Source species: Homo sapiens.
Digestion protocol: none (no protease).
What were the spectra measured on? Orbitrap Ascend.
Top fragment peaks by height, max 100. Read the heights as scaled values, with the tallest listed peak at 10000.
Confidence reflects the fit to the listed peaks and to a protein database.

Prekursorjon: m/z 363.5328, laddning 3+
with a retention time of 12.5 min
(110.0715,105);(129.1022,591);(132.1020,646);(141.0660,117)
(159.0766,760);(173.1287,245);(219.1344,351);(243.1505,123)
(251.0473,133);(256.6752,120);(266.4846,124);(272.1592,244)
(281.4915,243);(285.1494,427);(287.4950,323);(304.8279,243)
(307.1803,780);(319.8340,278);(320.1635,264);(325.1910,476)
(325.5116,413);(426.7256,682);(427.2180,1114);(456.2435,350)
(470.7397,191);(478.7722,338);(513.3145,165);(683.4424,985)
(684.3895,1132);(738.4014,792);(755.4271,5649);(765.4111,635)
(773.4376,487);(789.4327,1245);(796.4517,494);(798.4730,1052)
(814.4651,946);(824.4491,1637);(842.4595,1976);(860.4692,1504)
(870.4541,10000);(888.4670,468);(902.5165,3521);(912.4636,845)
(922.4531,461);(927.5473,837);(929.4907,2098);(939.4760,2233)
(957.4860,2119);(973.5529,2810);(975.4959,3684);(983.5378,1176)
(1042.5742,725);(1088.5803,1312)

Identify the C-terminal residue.
Residue: leucine or isoleucine (L/I).

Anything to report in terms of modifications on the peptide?
No, there is none to report.

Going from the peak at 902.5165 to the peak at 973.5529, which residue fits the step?
Delta = 71.0364; match: alanine (A) (residue mass 71.0371).

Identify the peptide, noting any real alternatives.
DAKRRQDSL
Conf.: fairly confident

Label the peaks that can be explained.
{"y_1": 132.1020, "a_2": 159.0766, "y_2": 219.1344, "y_8+++": 325.1910, "b_7-H2O++": 426.7256, "b_7-NH3++": 427.2180, "y_8-NH3++": 478.7722, "b_6-NH3": 738.4014, "b_6": 755.4271, "a_7": 842.4595, "b_7": 870.4541, "y_7": 902.5165, "a_8": 929.4907, "b_8-H2O": 939.4760, "b_8": 957.4860, "y_8": 973.5529, "precursor": 1088.5803}